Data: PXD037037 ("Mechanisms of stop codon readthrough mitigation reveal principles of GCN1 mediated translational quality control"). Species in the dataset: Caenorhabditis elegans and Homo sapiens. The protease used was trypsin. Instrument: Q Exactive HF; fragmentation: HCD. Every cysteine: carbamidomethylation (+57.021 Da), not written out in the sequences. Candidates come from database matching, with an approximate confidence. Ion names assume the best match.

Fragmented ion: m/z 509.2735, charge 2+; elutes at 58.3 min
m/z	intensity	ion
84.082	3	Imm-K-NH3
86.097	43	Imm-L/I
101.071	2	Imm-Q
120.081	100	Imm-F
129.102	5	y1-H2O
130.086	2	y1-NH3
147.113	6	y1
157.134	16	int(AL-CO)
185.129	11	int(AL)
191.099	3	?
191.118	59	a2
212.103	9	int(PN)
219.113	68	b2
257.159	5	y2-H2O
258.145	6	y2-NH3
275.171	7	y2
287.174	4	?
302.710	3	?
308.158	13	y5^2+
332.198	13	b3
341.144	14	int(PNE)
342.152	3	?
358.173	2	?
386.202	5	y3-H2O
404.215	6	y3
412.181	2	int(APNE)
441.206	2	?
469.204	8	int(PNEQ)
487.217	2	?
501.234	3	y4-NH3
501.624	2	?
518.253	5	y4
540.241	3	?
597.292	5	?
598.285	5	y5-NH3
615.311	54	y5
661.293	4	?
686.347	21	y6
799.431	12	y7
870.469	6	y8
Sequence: FALAPNEQK
Reliability: 99%
Modifications: none
Elemental formula: C46H72N12O14
Calculated monoisotopic mass: 1016.5291 Da
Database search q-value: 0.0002